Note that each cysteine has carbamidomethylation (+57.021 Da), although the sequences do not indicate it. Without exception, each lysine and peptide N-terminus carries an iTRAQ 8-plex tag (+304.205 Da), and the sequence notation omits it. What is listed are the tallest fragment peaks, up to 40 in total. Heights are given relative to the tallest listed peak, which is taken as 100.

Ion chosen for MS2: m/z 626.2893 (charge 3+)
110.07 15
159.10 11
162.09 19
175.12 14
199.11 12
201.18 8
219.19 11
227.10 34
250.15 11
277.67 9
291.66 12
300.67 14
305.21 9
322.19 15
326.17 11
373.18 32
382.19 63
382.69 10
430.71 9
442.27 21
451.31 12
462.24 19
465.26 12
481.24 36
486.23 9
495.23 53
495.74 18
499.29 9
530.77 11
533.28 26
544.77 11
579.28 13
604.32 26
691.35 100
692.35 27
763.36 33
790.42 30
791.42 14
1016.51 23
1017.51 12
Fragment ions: 219.19 y3++ +RYV | 604.32 y4 +S[+79.9663] | 691.35 y5 +S | 465.26 b1 +C | 533.28 b10+++ | 495.23 y8-H3PO4++ | 790.42 y6 or b4 | 110.07 imm H | 692.35 y5 M+1
Putative peptide: CLVP[+15.9949]HCVSS[+79.9663]RYV (confidence 0.50); CLVP[+15.9949]HCVSSRY[+79.9663]V (confidence 0.30); CLVP[+15.9949]HCVS[+79.9663]SRYV (confidence 0.10)
The site of the modification is ambiguous.

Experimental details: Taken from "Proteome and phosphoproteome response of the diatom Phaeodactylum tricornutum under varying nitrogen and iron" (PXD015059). organism=Phaeodactylum tricornutum. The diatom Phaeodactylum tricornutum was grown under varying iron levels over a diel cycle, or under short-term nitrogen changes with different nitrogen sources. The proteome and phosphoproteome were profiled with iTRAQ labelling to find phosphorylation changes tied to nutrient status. Trypsin digestion, iTRAQ 8-plex labelling, fractionation, IMAC phosphopeptide enrichment for phospho runs, LC-MS/MS on LTQ Orbitrap Velos or Velos Pro. Experimental condition: material: cells; fraction: fraction 2. Instrument used: LTQ Orbitrap Velos. Fragment m/z values are accurate only to about 0.5.